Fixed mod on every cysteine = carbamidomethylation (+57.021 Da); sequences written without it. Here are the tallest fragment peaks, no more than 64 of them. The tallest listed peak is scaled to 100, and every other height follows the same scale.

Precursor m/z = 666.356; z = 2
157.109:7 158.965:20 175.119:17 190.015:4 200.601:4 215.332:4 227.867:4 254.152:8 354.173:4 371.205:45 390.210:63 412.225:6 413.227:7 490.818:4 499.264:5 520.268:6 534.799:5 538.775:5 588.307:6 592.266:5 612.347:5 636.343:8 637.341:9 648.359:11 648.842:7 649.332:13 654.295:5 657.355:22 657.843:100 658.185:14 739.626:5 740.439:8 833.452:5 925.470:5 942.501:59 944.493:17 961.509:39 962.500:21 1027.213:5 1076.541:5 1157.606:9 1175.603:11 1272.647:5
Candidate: RVDQLKSDQSR
Conf.: 0.99
Modified residues: none | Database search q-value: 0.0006 | Organism: Homo sapiens | Residues whose order the peaks leave open: S7-D8, Q9-S10
Peak assignments: 157.109 = y1-H2O+; 175.119 = y1+; 354.173 = b3-NH3+; 371.205 = b3+; 390.210 = y3+; 499.264 = b4+; 538.775 = y9++; 588.307 = y10++; 592.266 = y5+; 612.347 = b5+; 657.355 = precursor-H2O++; 657.843 = precursor-NH3++; 740.439 = b6+; 833.452 = y7+; 925.470 = b8-NH3+; 942.501 = b8+; 944.493 = y8-NH3+; 961.509 = y8+; 1076.541 = y9+; 1157.606 = b10+; 1175.603 = y10+

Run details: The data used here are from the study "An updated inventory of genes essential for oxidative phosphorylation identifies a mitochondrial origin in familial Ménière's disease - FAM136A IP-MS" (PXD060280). In terms of species, the sample is from Homo sapiens. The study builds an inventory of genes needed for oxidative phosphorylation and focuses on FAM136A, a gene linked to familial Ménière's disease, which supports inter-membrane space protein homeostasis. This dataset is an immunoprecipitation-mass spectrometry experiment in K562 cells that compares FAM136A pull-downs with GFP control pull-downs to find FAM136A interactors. Protein digestion was performed with trypsin. How were the spectra acquired? On Orbitrap Exploris 480, using HCD.